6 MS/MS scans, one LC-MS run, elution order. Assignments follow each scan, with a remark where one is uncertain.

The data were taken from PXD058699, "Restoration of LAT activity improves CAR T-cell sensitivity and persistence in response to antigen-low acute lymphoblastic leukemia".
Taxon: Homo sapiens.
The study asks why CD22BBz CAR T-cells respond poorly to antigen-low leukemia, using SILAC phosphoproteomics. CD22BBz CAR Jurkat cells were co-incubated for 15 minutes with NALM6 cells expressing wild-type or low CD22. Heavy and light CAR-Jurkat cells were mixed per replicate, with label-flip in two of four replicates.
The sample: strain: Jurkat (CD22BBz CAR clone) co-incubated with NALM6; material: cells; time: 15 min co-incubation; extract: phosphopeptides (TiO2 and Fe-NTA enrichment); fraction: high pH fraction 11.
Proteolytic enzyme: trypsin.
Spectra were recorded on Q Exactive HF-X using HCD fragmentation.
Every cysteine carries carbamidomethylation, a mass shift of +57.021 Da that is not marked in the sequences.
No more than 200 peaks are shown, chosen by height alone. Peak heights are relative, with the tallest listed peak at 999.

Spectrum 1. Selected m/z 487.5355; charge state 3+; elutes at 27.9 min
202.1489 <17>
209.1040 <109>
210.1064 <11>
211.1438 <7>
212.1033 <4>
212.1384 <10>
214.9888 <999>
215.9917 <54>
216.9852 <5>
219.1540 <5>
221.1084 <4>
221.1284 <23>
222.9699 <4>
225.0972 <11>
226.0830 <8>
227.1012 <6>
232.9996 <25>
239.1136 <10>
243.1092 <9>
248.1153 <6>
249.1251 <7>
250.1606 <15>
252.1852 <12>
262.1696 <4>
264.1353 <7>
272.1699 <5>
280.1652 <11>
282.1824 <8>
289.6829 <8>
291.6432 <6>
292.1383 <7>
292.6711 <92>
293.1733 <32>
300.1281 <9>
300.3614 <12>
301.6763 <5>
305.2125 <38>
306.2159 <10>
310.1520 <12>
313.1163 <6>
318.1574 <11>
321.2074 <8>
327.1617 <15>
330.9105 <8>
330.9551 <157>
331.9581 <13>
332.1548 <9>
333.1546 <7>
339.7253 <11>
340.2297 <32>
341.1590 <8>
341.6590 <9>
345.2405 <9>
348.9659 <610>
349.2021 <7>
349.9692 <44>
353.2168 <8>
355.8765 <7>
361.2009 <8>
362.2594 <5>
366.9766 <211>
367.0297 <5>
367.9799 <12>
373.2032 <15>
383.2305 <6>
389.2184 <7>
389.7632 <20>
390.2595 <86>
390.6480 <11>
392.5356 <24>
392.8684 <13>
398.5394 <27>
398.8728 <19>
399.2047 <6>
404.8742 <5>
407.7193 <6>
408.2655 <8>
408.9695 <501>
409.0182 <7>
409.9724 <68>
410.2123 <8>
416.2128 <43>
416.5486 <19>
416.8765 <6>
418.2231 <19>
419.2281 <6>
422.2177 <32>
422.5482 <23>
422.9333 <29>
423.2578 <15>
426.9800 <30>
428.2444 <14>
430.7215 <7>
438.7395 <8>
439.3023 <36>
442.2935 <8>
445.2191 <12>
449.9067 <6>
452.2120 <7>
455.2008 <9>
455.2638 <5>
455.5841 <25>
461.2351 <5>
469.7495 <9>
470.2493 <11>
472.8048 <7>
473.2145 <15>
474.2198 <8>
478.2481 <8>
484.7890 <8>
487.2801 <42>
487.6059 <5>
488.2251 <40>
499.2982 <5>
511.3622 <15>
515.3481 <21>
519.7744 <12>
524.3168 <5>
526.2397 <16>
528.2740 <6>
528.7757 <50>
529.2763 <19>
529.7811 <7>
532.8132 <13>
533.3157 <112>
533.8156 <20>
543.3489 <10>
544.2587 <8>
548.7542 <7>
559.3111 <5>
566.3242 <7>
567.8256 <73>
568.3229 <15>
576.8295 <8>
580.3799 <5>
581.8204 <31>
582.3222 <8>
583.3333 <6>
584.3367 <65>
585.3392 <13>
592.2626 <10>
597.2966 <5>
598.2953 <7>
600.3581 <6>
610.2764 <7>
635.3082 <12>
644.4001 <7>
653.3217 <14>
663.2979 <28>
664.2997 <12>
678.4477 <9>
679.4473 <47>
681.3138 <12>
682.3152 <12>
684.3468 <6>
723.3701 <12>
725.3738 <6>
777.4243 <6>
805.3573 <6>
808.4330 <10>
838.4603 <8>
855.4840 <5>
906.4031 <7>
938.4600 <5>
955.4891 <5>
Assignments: no assignments
What it could be: no reliable match

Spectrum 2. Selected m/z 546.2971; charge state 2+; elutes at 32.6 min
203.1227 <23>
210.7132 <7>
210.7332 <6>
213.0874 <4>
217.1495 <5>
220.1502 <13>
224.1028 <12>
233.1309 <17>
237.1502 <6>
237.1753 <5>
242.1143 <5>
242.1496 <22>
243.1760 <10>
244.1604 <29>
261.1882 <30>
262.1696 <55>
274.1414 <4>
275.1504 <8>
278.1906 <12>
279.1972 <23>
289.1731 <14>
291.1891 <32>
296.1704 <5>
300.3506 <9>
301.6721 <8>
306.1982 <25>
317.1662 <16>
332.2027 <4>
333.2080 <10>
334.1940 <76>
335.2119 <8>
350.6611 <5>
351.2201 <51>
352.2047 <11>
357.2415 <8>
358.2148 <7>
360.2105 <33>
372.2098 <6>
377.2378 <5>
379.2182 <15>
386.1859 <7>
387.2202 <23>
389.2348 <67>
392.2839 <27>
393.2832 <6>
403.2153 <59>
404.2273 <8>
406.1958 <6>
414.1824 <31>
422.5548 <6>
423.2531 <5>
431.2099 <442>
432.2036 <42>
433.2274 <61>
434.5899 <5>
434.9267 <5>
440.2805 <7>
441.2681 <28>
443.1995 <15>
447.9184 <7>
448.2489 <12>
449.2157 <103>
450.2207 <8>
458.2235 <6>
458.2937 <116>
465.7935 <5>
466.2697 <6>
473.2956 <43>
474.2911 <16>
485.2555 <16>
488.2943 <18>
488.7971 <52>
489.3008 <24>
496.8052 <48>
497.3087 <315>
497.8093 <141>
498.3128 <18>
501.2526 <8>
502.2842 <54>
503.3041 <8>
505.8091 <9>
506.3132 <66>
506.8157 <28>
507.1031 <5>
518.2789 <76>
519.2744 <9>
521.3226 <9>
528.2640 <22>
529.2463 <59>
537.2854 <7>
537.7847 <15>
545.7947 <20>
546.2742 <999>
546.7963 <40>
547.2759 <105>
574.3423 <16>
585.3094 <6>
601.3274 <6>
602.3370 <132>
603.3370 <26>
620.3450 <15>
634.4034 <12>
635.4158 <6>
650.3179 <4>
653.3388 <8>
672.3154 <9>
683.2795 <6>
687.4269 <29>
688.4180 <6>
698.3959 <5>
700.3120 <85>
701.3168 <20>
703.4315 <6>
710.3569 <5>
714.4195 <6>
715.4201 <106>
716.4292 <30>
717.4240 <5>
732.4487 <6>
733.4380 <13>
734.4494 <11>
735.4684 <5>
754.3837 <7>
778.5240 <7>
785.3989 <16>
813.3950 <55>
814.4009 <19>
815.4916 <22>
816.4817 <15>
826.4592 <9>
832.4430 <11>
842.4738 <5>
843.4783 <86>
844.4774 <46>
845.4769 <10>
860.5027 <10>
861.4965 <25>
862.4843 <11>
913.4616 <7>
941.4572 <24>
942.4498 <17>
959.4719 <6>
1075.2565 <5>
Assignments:
279.1972 y2 +QK(+4.03)
392.2839 y3 +L
521.3226 y4 +E
634.4034 y5 +L
291.1891 b2 +R(+6.02)Q
700.3120 b5 +S(+79.97)LE
350.6611 b5++
813.3950 b6 +L
941.4572 b7 +Q
261.1882 y2-H2O
262.1696 y2-NH3
703.4315 y6-H3PO4
360.2105 b3-H3PO4
473.2956 b4-H3PO4
237.1502 b4-H3PO4++
602.3370 b5-H3PO4
683.2795 b5-NH3
301.6721 b5-H3PO4++
715.4201 b6-H3PO4
358.2148 b6-H3PO4++
843.4783 b7-H3PO4
672.3154 a5
785.3989 a6
913.4616 a7
497.3087 prec-H3PO4++
537.2854 prec-H2O++
537.7847 prec-NH3++
393.2832 y3 isotope
497.8093 prec-H3PO4++ isotope
498.3128 prec-H3PO4++ 2nd isotope
603.3370 b5-H3PO4 isotope
701.3168 b5 isotope
716.4292 b6-H3PO4 isotope
814.4009 b6 isotope
844.4774 b7-H3PO4 isotope
845.4769 b7-H3PO4 2nd isotope
What it could be:
1. R(+6.02)QS(+79.97)LELQK(+4.03) (confidence 0.99)
Cleavages seen: 6 of 7

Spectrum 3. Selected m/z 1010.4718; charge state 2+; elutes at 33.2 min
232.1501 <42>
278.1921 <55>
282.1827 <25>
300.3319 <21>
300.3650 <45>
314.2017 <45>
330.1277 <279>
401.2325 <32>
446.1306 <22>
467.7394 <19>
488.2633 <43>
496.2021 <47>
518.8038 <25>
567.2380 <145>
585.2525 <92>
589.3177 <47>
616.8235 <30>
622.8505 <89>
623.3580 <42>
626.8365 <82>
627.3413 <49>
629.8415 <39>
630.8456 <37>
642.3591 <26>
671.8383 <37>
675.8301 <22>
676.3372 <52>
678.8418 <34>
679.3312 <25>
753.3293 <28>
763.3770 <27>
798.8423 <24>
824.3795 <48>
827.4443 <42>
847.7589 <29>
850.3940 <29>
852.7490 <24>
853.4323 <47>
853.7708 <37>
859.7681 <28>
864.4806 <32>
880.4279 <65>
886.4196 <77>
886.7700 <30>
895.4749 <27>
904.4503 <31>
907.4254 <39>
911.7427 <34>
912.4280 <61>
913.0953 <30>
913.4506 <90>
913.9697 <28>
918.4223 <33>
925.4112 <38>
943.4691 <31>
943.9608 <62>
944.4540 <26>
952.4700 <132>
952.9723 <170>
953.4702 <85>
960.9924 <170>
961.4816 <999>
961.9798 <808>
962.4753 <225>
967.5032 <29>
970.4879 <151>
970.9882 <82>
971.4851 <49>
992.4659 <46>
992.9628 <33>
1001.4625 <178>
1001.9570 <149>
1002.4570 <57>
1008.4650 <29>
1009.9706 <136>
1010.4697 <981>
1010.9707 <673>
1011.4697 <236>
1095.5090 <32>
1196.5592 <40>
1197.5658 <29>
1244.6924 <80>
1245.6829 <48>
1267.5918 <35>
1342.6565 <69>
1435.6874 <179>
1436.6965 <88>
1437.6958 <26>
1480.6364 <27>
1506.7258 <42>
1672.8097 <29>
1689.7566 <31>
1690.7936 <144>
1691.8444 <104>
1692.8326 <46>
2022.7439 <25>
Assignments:
314.2017 y2 +YK(+4.03)
401.2325 y3 +S
488.2633 y4 +S
589.3177 y5 +T
676.3372 y6 +S
763.3770 y7 +S
850.3940 y8 +S
1008.4650 y10 +SA
1095.5090 y11 +S
1196.5592 y12 +T
1267.5918 y13 +A
1435.6874 y15 +PA
1506.7258 y16 +A
1690.7936 y18 +PS
330.1277 b2 +R(+6.02)S(+79.97)
585.2525 b5 +PSA
753.3293 b7 +PA
824.3795 b8 +A
925.4112 b9 +T
1672.8097 y18-H2O
880.4279 y19-H3PO4++
232.1501 b2-H3PO4
496.2021 b4-H2O
567.2380 b5-H2O
827.4443 b9-H3PO4
907.4254 b9-H2O
886.4196 b19-H3PO4++
961.4816 prec-H3PO4++
1001.4625 prec-H2O++
1010.4697 prec++
961.9798 prec-H3PO4++ isotope
962.4753 prec-H3PO4++ 2nd isotope
1001.9570 prec-H2O++ isotope
1002.4570 prec-H2O++ 2nd isotope
1010.9707 prec++ isotope
1011.4697 prec++ 2nd isotope
1197.5658 y12 isotope
1436.6965 y15 isotope
1437.6958 y15 2nd isotope
What it could be:
1. R(+6.02)S(+79.97)PSAPAATSSASSSTSSYK(+4.03) (confidence 0.99)
Cleavages seen: 14 of 19

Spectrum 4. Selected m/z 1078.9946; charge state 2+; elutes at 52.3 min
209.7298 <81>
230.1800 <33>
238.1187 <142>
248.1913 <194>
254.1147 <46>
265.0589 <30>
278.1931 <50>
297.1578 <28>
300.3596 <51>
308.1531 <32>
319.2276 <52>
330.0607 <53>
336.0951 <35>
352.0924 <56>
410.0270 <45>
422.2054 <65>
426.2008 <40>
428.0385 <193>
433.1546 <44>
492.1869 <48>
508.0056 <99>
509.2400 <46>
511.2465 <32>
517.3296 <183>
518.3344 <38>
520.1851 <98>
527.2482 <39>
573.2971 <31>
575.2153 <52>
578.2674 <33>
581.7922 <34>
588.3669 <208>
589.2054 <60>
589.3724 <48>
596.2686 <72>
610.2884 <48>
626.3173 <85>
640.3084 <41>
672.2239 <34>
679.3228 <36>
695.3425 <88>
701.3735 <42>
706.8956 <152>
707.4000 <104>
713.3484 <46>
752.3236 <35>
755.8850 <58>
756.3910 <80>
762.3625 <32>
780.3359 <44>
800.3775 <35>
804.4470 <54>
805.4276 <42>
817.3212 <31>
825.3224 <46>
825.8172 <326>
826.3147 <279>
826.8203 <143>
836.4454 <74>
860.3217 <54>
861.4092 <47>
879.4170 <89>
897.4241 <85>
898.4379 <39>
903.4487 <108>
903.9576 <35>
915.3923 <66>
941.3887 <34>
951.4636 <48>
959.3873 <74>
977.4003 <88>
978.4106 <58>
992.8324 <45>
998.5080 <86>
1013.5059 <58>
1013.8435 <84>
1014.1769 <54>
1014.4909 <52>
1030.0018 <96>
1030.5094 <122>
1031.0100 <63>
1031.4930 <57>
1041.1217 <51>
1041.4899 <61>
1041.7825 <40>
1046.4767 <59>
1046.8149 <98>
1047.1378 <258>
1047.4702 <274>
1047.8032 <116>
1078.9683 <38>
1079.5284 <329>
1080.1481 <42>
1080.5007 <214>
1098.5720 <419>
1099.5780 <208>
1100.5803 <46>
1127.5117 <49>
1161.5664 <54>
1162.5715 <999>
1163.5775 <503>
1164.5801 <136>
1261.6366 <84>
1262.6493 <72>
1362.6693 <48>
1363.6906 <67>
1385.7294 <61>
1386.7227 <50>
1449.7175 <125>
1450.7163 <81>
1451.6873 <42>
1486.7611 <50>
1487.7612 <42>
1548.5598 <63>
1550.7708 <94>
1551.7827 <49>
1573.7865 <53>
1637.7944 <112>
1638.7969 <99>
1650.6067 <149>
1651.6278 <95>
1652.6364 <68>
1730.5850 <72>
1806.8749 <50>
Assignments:
248.1913 y2 +PK(+4.03)
319.2276 y3 +A
517.3296 y5 +PT
588.3669 y6 +A
804.4470 y8 +TD
951.4636 y9 +M(+15.99)
1162.5715 y11 +PN
581.7922 y11++
1261.6366 y12 +V
1362.6693 y13 +T
1449.7175 y14 +S
1550.7708 y15 +T
1637.7944 y16 +S
903.4487 y18++ +PA
265.0589 b2 +S(+79.97)P
352.0924 b3 +S
520.1851 b5 +PA
230.1800 y2-H2O
1098.5720 y11-CH4SO
1385.7294 y14-CH4SO
254.1147 b3-H3PO4
422.2054 b5-H3PO4
509.2400 b6-H3PO4
589.2054 b6-H2O
610.2884 b7-H3PO4
897.4241 b10-H3PO4
977.4003 b10-H2O
492.1869 a5
1030.0018 prec-H3PO4++
575.2153 internal PNM(+15.99)TD
518.3344 y5 isotope
589.3724 y6 isotope
903.9576 y18++ isotope
978.4106 b10-H2O isotope
1030.5094 prec-H3PO4++ isotope
1031.0100 prec-H3PO4++ 2nd isotope
1099.5780 y11-CH4SO isotope
1100.5803 y11-CH4SO 2nd isotope
1163.5775 y11 isotope
1164.5801 y11 2nd isotope
1262.6493 y12 isotope
1386.7227 y14-CH4SO isotope
1450.7163 y14 isotope
1551.7827 y15 isotope
1638.7969 y16 isotope
What it could be:
1. S(+79.97)PSPASTSTVPNM(+15.99)TDAPTAPK(+4.03) (confidence 0.90)
2. SPS(+79.97)PASTSTVPNM(+15.99)TDAPTAPK(+4.03) (confidence 0.10)
These differ only in where the modification sits.
Cleavages seen: 14 of 20

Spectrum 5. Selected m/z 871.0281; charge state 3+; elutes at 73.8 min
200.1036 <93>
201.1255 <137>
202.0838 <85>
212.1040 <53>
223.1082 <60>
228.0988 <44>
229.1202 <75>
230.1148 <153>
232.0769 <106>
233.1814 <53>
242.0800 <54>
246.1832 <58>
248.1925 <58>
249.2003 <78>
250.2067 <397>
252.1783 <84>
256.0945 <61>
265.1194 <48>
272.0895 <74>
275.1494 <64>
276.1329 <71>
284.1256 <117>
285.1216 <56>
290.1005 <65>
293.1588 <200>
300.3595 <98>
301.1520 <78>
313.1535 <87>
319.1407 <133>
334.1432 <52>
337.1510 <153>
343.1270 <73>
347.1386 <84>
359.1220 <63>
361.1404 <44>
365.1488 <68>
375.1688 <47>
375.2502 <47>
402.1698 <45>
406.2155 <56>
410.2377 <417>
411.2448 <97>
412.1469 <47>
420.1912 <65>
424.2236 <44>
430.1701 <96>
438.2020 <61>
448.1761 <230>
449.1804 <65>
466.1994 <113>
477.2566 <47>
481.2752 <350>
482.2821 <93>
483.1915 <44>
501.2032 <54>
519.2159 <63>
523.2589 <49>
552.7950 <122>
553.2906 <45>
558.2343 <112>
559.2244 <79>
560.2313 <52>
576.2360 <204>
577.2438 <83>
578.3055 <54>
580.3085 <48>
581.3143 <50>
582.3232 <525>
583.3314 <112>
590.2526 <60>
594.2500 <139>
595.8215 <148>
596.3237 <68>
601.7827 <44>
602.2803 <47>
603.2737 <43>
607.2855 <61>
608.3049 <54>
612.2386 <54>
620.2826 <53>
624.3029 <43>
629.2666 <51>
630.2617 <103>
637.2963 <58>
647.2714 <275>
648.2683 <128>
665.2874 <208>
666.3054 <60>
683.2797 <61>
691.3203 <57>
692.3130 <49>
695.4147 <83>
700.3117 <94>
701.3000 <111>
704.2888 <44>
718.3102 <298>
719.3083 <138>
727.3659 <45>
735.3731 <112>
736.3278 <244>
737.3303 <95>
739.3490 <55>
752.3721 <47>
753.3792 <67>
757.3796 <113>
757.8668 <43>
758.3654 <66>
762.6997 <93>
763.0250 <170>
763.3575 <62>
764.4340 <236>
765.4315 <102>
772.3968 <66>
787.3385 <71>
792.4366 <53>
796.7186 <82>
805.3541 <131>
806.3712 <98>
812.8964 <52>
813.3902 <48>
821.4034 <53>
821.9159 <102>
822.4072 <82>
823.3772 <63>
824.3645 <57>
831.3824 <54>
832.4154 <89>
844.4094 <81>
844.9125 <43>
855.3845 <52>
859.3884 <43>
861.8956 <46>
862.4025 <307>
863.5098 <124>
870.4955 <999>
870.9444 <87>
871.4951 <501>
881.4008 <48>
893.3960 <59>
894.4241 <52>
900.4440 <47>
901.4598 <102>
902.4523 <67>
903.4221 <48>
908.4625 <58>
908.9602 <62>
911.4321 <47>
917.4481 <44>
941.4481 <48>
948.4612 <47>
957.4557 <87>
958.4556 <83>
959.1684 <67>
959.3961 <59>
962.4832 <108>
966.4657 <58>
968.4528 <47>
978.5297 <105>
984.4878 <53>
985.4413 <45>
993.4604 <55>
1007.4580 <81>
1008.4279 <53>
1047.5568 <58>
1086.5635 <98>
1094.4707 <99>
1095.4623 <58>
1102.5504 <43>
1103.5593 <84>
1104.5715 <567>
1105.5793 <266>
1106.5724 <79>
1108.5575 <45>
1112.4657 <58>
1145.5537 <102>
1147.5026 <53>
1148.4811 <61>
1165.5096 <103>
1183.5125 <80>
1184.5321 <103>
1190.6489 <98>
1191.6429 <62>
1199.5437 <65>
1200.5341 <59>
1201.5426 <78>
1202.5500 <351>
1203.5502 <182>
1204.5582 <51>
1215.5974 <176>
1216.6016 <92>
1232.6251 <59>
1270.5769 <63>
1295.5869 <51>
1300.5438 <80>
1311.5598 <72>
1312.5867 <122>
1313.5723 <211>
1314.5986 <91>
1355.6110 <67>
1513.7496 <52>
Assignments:
250.2067 y2 +K(+4.03)V
410.2377 y3 +C
481.2752 y4 +A
582.3232 y5 +T
695.4147 y6 +L
862.4025 y7 +S(+79.97)
1300.5438 y11
202.0838 b3 +GGS
365.1488 b4 +Y
466.1994 b5 +T
594.2500 b6 +Q
665.2874 b7 +A
736.3278 b8 +A
1112.4657 b12
1183.5125 b13 +A
1311.5598 b14 +Q
233.1814 y2-NH3
764.4340 y7-H3PO4
844.4094 y7-H2O
863.5098 y8-H3PO4
978.5297 y9-H3PO4
1202.5500 y11-H3PO4
601.7827 y11-H3PO4++
347.1386 b4-H2O
448.1761 b5-H2O
576.2360 b6-H2O
647.2714 b7-H2O
718.3102 b8-H2O
805.3541 b9-H2O
337.1510 a4
438.2020 a5
637.2963 a7
200.1036 internal QA
212.1040 internal TQ-H2O
230.1148 internal TQ
232.0769 internal AC
265.1194 internal YT
272.0895 internal SSD-H2O
290.1005 internal SSD
293.1588 internal CK(+4.03)
301.1520 internal TQA
411.2448 y3 isotope
449.1804 b5-H2O isotope
482.2821 y4 isotope
577.2438 b6-H2O isotope
583.3314 y5 isotope
602.2803 y11-H3PO4++ isotope
719.3083 b8-H2O isotope
737.3303 b8 isotope
765.4315 y7-H3PO4 isotope
1203.5502 y11-H3PO4 isotope
1204.5582 y11-H3PO4 2nd isotope
What it could be:
1. GGSYTQAASSDSAQGS(+79.97)DVS(+79.97)LTACK(+4.03)V (confidence 0.98)
Cleavages seen: 15 of 24

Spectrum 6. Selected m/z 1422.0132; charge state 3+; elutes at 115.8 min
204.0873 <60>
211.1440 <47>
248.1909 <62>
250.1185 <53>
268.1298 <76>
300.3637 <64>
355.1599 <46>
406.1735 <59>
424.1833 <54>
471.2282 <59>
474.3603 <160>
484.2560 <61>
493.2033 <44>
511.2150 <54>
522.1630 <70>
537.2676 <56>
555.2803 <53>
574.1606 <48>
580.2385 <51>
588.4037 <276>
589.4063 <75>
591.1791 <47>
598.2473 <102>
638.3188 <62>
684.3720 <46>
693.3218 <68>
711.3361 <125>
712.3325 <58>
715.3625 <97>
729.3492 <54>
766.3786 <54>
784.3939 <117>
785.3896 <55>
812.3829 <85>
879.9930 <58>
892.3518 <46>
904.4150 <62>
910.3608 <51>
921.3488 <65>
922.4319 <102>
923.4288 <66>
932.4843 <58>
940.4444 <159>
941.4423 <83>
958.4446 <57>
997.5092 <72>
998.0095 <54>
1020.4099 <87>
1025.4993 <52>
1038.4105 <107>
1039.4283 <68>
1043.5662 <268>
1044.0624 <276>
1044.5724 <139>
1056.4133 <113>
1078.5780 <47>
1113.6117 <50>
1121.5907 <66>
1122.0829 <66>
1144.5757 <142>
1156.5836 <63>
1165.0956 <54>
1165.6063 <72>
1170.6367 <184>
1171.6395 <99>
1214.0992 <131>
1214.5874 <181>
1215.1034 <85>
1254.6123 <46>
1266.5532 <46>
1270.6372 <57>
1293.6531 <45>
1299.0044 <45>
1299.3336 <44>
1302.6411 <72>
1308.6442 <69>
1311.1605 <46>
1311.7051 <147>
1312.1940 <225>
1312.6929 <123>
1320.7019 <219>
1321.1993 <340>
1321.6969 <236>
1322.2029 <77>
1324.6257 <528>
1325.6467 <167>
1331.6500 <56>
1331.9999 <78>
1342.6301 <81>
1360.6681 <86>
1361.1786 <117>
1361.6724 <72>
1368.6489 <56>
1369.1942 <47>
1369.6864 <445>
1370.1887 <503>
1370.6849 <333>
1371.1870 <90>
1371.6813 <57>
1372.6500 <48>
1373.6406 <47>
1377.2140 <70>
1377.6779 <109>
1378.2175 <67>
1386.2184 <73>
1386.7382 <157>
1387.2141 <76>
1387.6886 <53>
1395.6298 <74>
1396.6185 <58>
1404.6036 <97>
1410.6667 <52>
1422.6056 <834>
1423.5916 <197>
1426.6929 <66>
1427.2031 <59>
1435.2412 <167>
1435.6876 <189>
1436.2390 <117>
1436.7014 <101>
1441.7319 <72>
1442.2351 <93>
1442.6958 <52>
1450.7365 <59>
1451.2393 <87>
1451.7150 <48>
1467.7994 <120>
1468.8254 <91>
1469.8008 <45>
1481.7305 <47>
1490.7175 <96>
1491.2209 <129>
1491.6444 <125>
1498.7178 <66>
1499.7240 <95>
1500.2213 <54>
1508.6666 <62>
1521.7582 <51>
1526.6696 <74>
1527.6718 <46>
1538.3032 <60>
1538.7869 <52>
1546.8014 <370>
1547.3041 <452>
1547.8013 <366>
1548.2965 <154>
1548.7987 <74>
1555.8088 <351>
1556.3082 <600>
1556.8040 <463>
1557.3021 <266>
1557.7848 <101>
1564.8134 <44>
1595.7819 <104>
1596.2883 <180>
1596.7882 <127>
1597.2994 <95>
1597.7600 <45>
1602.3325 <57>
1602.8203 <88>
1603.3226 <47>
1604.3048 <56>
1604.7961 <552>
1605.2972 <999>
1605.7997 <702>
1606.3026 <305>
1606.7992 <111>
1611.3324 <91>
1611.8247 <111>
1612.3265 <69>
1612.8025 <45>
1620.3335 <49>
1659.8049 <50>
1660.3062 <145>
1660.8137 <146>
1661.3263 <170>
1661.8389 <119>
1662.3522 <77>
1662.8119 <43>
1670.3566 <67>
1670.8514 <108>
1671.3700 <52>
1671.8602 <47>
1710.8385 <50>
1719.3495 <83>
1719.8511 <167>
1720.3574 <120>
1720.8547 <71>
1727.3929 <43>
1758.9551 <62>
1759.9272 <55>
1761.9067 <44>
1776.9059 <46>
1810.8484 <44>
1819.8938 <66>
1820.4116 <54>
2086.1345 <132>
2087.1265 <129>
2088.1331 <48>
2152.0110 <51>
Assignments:
474.3603 y4
588.4037 y5 +N
1113.6117 y10
1170.6367 y11 +G
1467.7994 y14 +PTV
1758.9551 y16 +ER(+6.02)
879.9930 y16++
2086.1345 y19 +PTE
1043.5662 y19++
1214.0992 y22++ +SSS(+79.97)
1270.6372 y23++ +L
1369.6864 y25++ +PT
1499.7240 y27++ +EM
1604.7961 y29++ +PI
1719.3495 y31++ +TQ
1056.4133 b10
1266.5532 b12 +PI
1395.6298 b13 +E
1526.6696 b14 +M
1121.5907 y21-H3PO4++
1165.0956 y22-H3PO4++
1320.7019 y25-H3PO4++
1360.6681 y25-H2O++
1386.2184 y26-H3PO4++
1426.6929 y26-NH3++
1450.7365 y27-H3PO4++
1490.7175 y27-H2O++
1555.8088 y29-H3PO4++
1595.7819 y29-H2O++
1659.8049 y30-H2O++
1660.3062 y30-NH3++
1670.3566 y31-H3PO4++
1710.8385 y31-NH3++
522.1630 b5-H2O
729.3492 b8-H3PO4
910.3608 b9-H2O
958.4446 b10-H3PO4
1038.4105 b10-H2O
1498.7178 b28-H3PO4++
211.1440 internal PI
471.2282 internal PIEM
589.4063 y5 isotope
1044.0624 y19++ isotope
1044.5724 y19++ 2nd isotope
1122.0829 y21-H3PO4++ isotope
1165.6063 y22-H3PO4++ isotope
1171.6395 y11 isotope
1321.1993 y25-H3PO4++ isotope
1321.6969 y25-H3PO4++ 2nd isotope
1322.2029 y25-H3PO4++ 3rd isotope
1361.1786 y25-H2O++ isotope
1361.6724 y25-H2O++ 2nd isotope
1370.1887 y25++ isotope
1370.6849 y25++ 2nd isotope
1371.1870 y25++ 3rd isotope
1427.2031 y26-NH3++ isotope
1451.2393 y27-H3PO4++ isotope
1491.2209 y27-H2O++ isotope
1500.2213 y27++ isotope
1527.6718 b14 isotope
1556.3082 y29-H3PO4++ isotope
1556.8040 y29-H3PO4++ 2nd isotope
1557.3021 y29-H3PO4++ 3rd isotope
1596.2883 y29-H2O++ isotope
1596.7882 y29-H2O++ 2nd isotope
1597.2994 y29-H2O++ 3rd isotope
1605.2972 y29++ isotope
1605.7997 y29++ 2nd isotope
1606.3026 y29++ 3rd isotope
1660.8137 y30-NH3++ isotope
1661.3263 y30-NH3++ 2nd isotope
1661.8389 y30-NH3++ 3rd isotope
1670.8514 y31-H3PO4++ isotope
1719.8511 y31++ isotope
1720.3574 y31++ 2nd isotope
1720.8547 y31++ 3rd isotope
2087.1265 y19 isotope
2088.1331 y19 2nd isotope
What it could be:
1. SSS(+79.97)PTSSLTQPIEMPTLSSS(+79.97)PTEER(+6.02)PTVGPGQQDNPLLK(+4.03) (confidence 0.35)
2. SSS(+79.97)PTSSLTQPIEMPTLSS(+79.97)SPTEER(+6.02)PTVGPGQQDNPLLK(+4.03) (confidence 0.10)
3. SS(+79.97)SPTSSLTQPIEMPTLSSS(+79.97)PTEER(+6.02)PTVGPGQQDNPLLK(+4.03) (confidence 0.10)
4. S(+79.97)SSPTSSLTQPIEMPTLSSS(+79.97)PTEER(+6.02)PTVGPGQQDNPLLK(+4.03) (confidence 0.05)
These differ only in where the modification sits.